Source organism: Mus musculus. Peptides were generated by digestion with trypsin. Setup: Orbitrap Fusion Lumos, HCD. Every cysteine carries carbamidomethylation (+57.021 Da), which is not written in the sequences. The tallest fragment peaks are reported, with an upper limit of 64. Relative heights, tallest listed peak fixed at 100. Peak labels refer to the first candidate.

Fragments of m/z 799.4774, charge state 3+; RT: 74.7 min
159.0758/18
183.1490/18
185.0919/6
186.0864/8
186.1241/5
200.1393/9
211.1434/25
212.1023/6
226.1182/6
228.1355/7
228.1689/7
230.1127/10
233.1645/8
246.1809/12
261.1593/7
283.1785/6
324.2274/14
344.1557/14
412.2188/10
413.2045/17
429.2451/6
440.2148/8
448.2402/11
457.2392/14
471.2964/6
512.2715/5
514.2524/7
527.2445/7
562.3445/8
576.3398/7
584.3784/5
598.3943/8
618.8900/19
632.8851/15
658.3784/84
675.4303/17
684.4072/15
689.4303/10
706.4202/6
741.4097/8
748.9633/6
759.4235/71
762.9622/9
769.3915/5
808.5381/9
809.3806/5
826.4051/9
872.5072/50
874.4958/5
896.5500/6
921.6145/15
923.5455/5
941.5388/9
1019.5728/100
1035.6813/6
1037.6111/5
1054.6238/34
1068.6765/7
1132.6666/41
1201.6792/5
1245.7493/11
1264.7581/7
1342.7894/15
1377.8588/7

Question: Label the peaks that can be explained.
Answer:
y2 +VK 246.1809
y4 +SD 448.2402
y6 +PL 658.3784
y7 +T 759.4235
y8 +I 872.5072
y9 +F 1019.5728
y10 +I 1132.6666
y11 +L 1245.7493
y12 +P 1342.7894
b2 +SA 159.0758
b3 +A 230.1127
b4 +N 344.1557
b5 +L 457.2392
b7 +KV 684.4072
b9 +KE 941.5388
b10 +L 1054.6238
b11^2+ +P 576.3398
b12 +L 1264.7581
b12^2+ 632.8851
b13 +I 1377.8588
b13^2+ 689.4303
b14^2+ +F 762.9622
y2-H2O 228.1689
y7-H2O 741.4097
b3-H2O 212.1023
b5-NH3 440.2148
b10-NH3 1037.6111
a5 429.2451
internal LP-CO 183.1490
internal AN 186.0864
internal NL-CO 200.1393
internal LP 211.1434
internal NL 228.1355
internal IF-CO 233.1645
internal IF 261.1593
internal LPL 324.2274
internal PLSD 413.2045
internal PLIF 471.2964
internal PLSDV 512.2715
internal PLIFI 584.3784

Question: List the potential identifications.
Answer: SAANLKVKELPLIFITPLSDVK, 99%